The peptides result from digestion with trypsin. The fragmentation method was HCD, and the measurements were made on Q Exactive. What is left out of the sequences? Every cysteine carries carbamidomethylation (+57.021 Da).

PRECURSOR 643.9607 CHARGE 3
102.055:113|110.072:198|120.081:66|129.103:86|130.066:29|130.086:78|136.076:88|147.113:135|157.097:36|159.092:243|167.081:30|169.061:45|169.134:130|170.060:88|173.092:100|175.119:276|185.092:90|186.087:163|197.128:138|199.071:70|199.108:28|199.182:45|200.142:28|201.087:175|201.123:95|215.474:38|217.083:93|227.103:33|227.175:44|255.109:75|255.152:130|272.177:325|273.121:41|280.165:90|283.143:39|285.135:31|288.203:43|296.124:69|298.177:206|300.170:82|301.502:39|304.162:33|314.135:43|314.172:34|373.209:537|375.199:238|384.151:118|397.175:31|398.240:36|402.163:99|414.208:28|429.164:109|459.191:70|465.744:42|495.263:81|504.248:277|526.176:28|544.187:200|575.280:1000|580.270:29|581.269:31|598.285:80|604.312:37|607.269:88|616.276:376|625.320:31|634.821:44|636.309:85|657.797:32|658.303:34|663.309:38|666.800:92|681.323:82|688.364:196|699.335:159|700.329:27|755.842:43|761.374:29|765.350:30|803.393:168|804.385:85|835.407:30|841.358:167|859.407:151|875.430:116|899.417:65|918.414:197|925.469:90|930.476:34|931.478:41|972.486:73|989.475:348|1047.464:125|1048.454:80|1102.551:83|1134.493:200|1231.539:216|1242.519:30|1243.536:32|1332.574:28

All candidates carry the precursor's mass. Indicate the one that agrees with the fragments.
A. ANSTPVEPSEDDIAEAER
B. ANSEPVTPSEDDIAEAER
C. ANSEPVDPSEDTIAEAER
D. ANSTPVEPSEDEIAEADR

B; ANSEPVTPSEDDIAEAER. Looking at matched b and y ions, we get 16 for A, 19 for B, 13 for C and 10 for D.

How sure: high
Peak identities:
575.28  y5
616.28  y11++
504.25  y4
175.12  y1
375.20  y3
1231.54  y11
298.18  int. PVT
1134.49  y10
544.19  int. PSEDD
918.41  y8
688.36  y6
201.09  int. AE
803.39  y7
186.09  b2
699.34  b7
197.13  int. PV
169.13  int. PV-CO
1047.46  y9
384.15  b4-H2O
102.06  Imm-E
429.16  int. PSED
173.09  int. AE-CO
402.16  b4
201.12  int. VT
217.08  int. SE
666.80  y12++
185.09  int. PS
280.17  int. PVT-H2O
607.27  y11-H2O++
681.32  b7-H2O
598.29  b6
255.11  b3-H2O
199.07  int. SE-H2O
296.12  int. SEP-H2O
169.06  b2-NH3
314.14  int. SEP
273.12  b3
157.10  int. PS-CO
658.30  y12-H2O++ M+1
314.17  int. IAE
227.10  int. EP
304.16  y2
657.80  y12-H2O++
1242.52  b12
167.08  int. PS-H2O
580.27  b6-H2O
199.11  int. TP
Looks chimeric with: WLNNM[+15.9949]QIPEK/2 at m/z 644.82, with y1 147.11, b2 300.17, y3 373.21, y7 875.43, y8 989.48, y9 1102.55